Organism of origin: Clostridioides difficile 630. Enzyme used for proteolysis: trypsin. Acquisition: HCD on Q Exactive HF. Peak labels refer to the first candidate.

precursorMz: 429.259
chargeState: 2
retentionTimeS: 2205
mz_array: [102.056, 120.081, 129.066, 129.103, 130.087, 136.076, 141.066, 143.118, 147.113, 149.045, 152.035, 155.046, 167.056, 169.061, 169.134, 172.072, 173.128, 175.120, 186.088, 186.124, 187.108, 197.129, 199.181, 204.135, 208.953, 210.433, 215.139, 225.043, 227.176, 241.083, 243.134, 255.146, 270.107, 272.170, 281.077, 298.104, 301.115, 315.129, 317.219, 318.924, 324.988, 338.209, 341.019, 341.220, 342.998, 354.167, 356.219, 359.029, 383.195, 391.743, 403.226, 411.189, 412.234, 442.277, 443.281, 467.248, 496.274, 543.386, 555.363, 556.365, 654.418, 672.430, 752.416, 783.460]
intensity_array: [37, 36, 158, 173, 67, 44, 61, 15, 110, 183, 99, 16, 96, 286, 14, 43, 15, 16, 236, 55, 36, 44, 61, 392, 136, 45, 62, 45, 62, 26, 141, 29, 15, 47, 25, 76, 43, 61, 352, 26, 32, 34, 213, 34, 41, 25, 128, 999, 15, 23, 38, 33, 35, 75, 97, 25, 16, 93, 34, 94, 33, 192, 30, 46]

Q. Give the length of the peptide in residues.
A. Its length is 8 residues.

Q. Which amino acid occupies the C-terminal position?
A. Lysine (K)

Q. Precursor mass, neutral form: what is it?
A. Neutral mass = 2 × (m/z − 1.00728) = 856.503 Da.

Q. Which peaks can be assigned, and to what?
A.
147.113: y1 +K
204.135: y2 +G
317.219: y3 +I
543.386: y5 +II
672.430: y6 +E
186.088: b2 +GQ
315.129: b3 +E
129.103: y1-18
130.087: y1-17
186.124: y2-18
187.108: y2-17
654.418: y6-18
783.460: y7-17
391.743: y7-18^2+
169.061: b2-17
298.104: b3-17
411.189: b4-17
338.209: EII-18 internal
356.219: EII internal
102.056: E immonium

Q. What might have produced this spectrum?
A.
- GQEIIIGK - near certain

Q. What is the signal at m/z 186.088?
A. The ion b2 gives the peak at m/z 186.088; it corresponds to the first 2 residues (GQ), charge 1+.

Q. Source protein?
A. Low specificity L-threonine aldolase (ltaE, Q182T0), residues 75 to 82.

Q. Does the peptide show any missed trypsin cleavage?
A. There are none.